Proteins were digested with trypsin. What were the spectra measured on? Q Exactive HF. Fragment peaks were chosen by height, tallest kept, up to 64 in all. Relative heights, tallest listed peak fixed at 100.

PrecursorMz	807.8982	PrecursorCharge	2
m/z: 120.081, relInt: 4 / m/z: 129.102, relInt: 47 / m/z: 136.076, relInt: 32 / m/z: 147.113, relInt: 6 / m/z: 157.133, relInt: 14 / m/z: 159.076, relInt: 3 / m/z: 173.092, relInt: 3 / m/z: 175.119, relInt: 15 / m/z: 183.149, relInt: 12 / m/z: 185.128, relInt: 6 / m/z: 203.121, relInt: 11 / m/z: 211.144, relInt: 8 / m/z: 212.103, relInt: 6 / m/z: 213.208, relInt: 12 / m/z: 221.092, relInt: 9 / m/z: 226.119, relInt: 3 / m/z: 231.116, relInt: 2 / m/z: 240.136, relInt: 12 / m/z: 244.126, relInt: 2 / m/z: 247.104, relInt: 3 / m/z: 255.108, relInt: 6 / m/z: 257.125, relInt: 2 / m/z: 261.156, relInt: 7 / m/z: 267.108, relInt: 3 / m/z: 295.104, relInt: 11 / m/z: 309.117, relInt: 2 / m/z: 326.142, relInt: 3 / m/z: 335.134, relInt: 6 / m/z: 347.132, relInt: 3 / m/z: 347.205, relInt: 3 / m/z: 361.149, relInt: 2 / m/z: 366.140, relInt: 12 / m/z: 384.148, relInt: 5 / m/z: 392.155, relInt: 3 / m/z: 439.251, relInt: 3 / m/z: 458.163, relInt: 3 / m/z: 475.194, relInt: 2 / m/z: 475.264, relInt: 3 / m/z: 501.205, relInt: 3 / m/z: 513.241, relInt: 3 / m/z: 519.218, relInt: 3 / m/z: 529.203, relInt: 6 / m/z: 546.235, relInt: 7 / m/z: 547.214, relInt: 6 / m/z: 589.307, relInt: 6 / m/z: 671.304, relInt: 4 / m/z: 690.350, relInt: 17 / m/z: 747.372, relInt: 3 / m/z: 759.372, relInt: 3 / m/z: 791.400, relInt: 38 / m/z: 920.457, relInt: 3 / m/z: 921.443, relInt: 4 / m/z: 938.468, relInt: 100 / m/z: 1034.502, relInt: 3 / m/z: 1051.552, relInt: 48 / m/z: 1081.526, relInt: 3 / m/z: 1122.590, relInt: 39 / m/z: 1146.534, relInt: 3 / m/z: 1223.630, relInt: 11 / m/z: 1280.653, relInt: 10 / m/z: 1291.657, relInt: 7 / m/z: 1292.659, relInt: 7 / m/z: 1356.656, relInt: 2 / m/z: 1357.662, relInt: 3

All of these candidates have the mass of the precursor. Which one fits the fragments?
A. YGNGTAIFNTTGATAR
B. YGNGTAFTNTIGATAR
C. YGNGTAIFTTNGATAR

Chosen: C (YGNGTAIFTTNGATAR). Counting the matched b and y ions gives 12 for A, 10 for B and 14 for C.

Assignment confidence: firm
Assignments:
| m/z | ion |
|---|---|
| 120.081 | immonium F |
| 136.076 | immonium Y |
| 157.133 | int AI-CO |
| 159.076 | int GT |
| 173.092 | int TA |
| 175.119 | y1 |
| 185.128 | int AI |
| 221.092 | b2 |
| 335.134 | b3 |
| 347.205 | y3 |
| 392.155 | b4 |
| 475.194 | b5-H2O |
| 475.264 | y5 |
| 546.235 | b6-H2O |
| 547.214 | b6-NH3 |
| 589.307 | y6 |
| 690.350 | y7 |
| 791.400 | y8 |
| 920.457 | y9-H2O |
| 921.443 | y9-NH3 |
| 938.468 | y9 |
| 1051.552 | y10 |
| 1122.590 | y11 |
| 1223.630 | y12 |
| 1280.653 | y13 |